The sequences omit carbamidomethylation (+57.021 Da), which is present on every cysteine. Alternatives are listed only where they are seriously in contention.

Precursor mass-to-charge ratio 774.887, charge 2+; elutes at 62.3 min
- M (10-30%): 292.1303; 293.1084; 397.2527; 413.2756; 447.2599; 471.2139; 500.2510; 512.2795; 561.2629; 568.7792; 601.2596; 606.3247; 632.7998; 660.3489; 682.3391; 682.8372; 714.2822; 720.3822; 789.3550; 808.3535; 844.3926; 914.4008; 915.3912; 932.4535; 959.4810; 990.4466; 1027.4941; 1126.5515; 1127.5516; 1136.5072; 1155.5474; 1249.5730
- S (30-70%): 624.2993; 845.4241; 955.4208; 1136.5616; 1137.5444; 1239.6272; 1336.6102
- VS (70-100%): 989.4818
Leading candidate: IVSLFAEHNDLQY (secure, 99%)
Modified residues: none; Calculated monoisotopic mass: 1547.7620 Da; Explained intensity: 23%; Bonds covered: 6 of 12; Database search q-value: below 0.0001; Precursor neutral mass: 1547.759 Da; Peptide ends: one end was not made by the enzyme; Order not shown by the fragments: I1-V2, F5-E7, H8-D10, Q12-Y13
Fragment ions:
789.36  y6
1136.51  y9
1249.57  y10
1336.61  y11
413.28  b4
1126.55  b10
1239.63  b11
292.13  y2-H2O
293.11  y2-NH3
1127.55  b10 isotope

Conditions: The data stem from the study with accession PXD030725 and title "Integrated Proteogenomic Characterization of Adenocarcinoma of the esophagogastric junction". The analysed material came from Homo sapiens. Protease used: trypsin. MS instrument: autoflex.